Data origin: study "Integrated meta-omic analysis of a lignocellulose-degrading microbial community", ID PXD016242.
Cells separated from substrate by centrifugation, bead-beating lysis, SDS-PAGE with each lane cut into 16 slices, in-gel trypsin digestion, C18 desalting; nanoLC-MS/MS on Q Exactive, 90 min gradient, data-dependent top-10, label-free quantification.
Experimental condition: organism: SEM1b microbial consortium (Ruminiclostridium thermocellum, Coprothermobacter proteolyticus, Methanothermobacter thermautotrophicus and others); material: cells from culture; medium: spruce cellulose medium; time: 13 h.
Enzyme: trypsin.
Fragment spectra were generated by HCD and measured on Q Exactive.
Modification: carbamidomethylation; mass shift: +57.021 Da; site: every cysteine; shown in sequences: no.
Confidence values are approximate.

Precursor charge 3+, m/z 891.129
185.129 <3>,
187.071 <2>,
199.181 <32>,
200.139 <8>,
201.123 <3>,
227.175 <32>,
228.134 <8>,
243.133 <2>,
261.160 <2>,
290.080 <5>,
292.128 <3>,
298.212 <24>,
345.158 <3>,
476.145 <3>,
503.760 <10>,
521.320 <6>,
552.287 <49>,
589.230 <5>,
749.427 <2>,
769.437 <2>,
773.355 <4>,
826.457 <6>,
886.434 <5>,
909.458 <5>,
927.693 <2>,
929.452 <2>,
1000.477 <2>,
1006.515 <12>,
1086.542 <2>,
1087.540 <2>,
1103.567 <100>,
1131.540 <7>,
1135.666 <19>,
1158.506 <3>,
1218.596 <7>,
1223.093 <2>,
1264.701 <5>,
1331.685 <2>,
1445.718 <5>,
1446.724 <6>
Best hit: IIALCEEGININLDPPCVEAFKR [almost certain]
Modifications: only the fixed ones
Calculated monoisotopic mass: 2670.3509 Da
Bonds covered: 11 of 22
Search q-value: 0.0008
Protein's organism: Acetivibrio thermocellus
Measured neutral mass: 2670.365 Da
Peak identities: 185.129 IA internal, 187.071 EG internal, 199.181 a2, 200.139 IN-CO internal, 227.175 b2, 228.134 IN internal, 261.160 y4^2, 290.080 CE internal, 298.212 b3, 345.158 ALC internal, 476.145 CEEG internal, 503.760 y8^2, 521.320 y4, 552.287 y9^2, 749.427 y6, 886.434 b8, 909.458 y7, 1006.515 y8, 1086.542 y9-NH3, 1087.540 y9-NH3 13C, 1103.567 y9, 1218.596 y10, 1223.093 y21^2, 1331.685 y11, 1445.718 y12, 1446.724 y12 13C